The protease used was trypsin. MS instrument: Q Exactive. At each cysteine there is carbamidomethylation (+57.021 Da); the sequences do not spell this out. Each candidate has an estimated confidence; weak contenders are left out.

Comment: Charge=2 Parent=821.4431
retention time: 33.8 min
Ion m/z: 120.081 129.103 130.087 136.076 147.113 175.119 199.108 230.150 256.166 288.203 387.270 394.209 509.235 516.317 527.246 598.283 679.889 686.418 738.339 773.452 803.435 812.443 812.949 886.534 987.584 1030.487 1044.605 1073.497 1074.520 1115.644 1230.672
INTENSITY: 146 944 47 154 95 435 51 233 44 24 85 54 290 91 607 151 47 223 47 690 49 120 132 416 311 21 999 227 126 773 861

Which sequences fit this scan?
[-17.0265]-QATKDAGTISGLEVLR
Confidence: secure, 99%

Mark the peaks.
175.119 y1, 230.150 int. TK, 288.203 y2, 387.270 y3, 394.209 b4-18, 509.235 b5-18, 516.317 y4, 527.246 b5, 598.283 b6, 679.889 y13(2+), 686.418 y6, 738.339 b8-18, 773.452 y7, 812.443 p-18(2+), 812.949 p-18(2+)+i, 886.534 y8, 987.584 y9, 1044.605 y10, 1115.644 y11, 1230.672 y12

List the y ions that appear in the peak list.
y1, y2, y3, y4, y6, y7, y8, y9, y10, y11, y12 and y13.

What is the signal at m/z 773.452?
m/z 773.452 is labelled y7, which refers to the last 7 residues (SGLEVLR), charge 1+.